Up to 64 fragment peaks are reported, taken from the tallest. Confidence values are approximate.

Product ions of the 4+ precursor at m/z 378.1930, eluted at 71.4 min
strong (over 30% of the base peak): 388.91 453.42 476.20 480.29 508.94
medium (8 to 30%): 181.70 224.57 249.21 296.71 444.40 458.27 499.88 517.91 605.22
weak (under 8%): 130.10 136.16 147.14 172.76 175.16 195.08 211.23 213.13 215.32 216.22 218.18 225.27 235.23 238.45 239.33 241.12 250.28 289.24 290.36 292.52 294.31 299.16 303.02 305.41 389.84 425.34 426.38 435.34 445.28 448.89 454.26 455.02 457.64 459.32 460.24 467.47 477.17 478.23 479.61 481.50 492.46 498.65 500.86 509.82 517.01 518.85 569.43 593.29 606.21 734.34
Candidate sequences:
#1 QM(ox)SLEELTHLHR - strong, 90%
Chemical formula: C63H104N20O21S | Intensity explained: 57% | Organism: Bdellovibrio bacteriovorus | Precursor neutral mass: 1508.743 Da | Order taken from the database: Q1-L4, L7-H9, L10-H11
Labelled peaks: 175.16 -> y1, 425.34 -> y3, 388.91 -> y6^2, 453.42 -> y7^2, 517.91 -> y8^2, 476.20 -> b4, 605.22 -> b5, 734.34 -> b6, 444.40 -> y7-18^2, 296.71 -> y7-18^3, 508.94 -> y8-18^2, 458.27 -> b4-18, 426.38 -> y3 13C, 477.17 -> b4 13C, 606.21 -> b5 13C

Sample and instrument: Experimental condition: organism: Bdellovibrio bacteriovorus; material: cells; extract: sucrose gradient top fraction (soluble cytosolic proteins); method: LTQ Orbitrap Velos, CID, 120 min stepped gradient. Proteolysis: trypsin. Spectra were acquired by CID fragmentation. Low-resolution MS/MS; allow 0.5 m/z on fragment masses.